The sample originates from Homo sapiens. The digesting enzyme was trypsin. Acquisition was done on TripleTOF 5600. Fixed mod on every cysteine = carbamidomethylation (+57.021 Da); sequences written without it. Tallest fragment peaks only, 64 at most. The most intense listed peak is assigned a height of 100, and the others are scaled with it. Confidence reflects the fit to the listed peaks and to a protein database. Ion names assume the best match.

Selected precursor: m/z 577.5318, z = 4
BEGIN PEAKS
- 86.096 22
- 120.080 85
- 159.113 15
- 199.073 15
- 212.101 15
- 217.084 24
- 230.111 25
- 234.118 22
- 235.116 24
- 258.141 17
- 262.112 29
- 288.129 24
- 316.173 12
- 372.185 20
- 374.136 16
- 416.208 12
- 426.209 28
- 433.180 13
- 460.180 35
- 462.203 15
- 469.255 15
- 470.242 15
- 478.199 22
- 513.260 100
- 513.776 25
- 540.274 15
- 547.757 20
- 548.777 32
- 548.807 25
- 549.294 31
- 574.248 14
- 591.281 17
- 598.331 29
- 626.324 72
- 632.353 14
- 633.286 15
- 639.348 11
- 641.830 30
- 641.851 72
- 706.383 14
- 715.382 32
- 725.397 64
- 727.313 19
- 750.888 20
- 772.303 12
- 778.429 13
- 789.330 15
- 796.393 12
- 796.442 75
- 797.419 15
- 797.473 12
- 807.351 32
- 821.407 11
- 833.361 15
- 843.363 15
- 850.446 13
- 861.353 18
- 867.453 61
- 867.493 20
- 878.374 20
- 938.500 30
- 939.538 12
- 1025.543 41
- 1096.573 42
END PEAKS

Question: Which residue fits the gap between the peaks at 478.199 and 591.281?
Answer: The gap amounts to 113.082; the matching residue is leucine or isoleucine (L/I) at residue mass 113.084.

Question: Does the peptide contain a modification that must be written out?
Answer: No, there is none to report.

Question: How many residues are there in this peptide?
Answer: 22 amino acid residues.

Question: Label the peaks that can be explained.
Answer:
513.260 y4
725.397 y6 +VL
796.442 y7 +A
867.493 y8 +A
938.500 y9 +A
1025.543 y10 +S
1096.573 y11 +A
548.807 y11++
598.331 y12++ +V
641.851 y13++ +S
715.382 y14++ +F
750.888 y15++ +A
478.199 b4
591.281 b5 +L
807.351 b7 +SE
878.374 b8 +A
778.429 y7-H2O
850.446 y8-NH3
540.274 y11-NH3++
706.383 y14-H2O++
374.136 b3-NH3
460.180 b4-H2O
574.248 b5-NH3
789.330 b7-H2O
861.353 b8-NH3
199.073 ES-H2O internal
217.084 ES internal
230.111 ASA internal
86.096 L/I immonium
120.080 F immonium

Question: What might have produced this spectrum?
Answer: NFESLSEAFSVASAAAVLSHNR, high, 99%

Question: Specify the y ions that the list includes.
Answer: y4, y6, y7, y8, y9, y10, y11, y12, y13, y14 and y15.